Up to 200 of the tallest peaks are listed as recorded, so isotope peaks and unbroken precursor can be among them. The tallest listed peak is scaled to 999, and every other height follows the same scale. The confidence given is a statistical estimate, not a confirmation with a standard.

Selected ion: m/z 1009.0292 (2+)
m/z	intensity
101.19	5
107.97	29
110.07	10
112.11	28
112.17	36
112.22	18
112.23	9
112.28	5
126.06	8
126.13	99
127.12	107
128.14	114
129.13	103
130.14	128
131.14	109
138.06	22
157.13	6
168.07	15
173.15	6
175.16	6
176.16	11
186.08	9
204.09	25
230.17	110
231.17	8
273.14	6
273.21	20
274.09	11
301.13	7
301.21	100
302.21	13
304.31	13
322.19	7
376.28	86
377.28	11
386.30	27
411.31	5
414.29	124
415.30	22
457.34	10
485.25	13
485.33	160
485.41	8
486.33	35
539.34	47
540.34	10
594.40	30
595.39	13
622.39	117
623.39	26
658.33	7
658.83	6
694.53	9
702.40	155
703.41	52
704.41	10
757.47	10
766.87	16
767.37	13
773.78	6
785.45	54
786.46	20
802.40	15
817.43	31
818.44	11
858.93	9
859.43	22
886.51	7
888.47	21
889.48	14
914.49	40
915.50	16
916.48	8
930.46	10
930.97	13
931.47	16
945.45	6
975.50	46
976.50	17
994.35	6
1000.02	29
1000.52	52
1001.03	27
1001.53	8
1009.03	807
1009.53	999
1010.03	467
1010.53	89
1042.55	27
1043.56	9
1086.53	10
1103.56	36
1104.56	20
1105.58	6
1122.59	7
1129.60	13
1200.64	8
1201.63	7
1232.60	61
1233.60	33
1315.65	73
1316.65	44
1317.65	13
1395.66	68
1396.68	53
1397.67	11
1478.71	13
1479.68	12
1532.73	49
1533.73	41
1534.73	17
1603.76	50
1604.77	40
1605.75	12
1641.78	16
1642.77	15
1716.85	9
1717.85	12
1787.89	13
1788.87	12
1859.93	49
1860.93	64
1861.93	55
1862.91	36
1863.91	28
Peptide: [TMT6plex]-AIAHYEQSADYYK[TMT6plex] (near certain, 99%)
Modified residues: a TMT 6/10/11-plex tag on the N-terminus and a TMT 6/10/11-plex tag on K13
Formula: C87[13C]8H139N19[15N]2O27
Calculated mass: 2016.0358 Da
Precursor error: +4.0 ppm
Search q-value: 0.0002
Observed mass: 2016.044 Da
Order not fixed by the main ion series: none
Labelled peaks:
- imm(H), 110.07
- reporter, 126.13
- reporter, 127.12
- reporter, 128.14
- reporter, 129.13
- reporter, 130.14
- reporter, 131.14
- intact tag, 230.17
- intact tag 13C, 231.17
- internal-HY-CO, 273.14
- a1+, 273.21
- internal-HY, 301.13
- b1+, 301.21
- b1+ 13C, 302.21
- internal-IAH, 322.19
- y1+, 376.28
- y1+ 13C, 377.28
- a2+, 386.30
- b2+, 414.29
- b2+ 13C, 415.30
- a3+, 457.34
- internal-IAHY, 485.25
- b3+, 485.33
- b3+ 13C, 486.33
- y2+, 539.34
- y2+ 13C, 540.34
- a4+, 594.40
- b4+, 622.39
- b4+ 13C, 623.39
- b10++, 658.33
- b10++ 13C, 658.83
- y3+, 702.40
- y3+ 13C, 703.41
- y3+ 13C2, 704.41
- y10++, 766.87
- y10++ 13C, 767.37
- b5+, 785.45
- b5+ 13C, 786.46
- y4+, 817.43
- y4+ 13C, 818.44
- y12++, 858.93
- y5+, 888.47
- y5+ 13C, 889.48
- b6+, 914.49
- b6+ 13C, 915.50
- y6+, 975.50
- y6+ 13C, 976.50
- p-H2O++, 1000.02
- p-NH3++, 1000.52
- p-NH3++ 13C, 1001.03
- p-NH3++ 13C2, 1001.53
- p++, 1009.03
- p++ 13C, 1009.53
- p++ 13C2, 1010.03
- p++ 13C3, 1010.53
- b7+, 1042.55
- b7+ 13C, 1043.56
- y7-NH3+, 1086.53
- y7+, 1103.56
- y7+ 13C, 1104.56
- b8+, 1129.60
- y8+, 1232.60
- y8+ 13C, 1233.60
- b10+, 1315.65
- b10+ 13C, 1316.65
- b10+ 13C2, 1317.65
- y9+, 1395.66
- b11+, 1478.71
- y10+, 1532.73
- y10+ 13C, 1533.73
- y10+ 13C2, 1534.73
- y11+, 1603.76
- y11+ 13C, 1604.77
- b12+, 1641.78
- b12+ 13C, 1642.77
- y12+, 1716.85
- y12+ 13C, 1717.85

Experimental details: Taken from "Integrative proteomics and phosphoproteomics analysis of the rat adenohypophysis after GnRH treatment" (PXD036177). Sample organism: Rattus norvegicus. Experimental condition: material: adenohypophysis; multiplexed conditions: negative control and GnRH (gonadorelin) treated. The digestion used trypsin. Tandem mass spectra were obtained on Q Exactive HF by means of HCD fragmentation.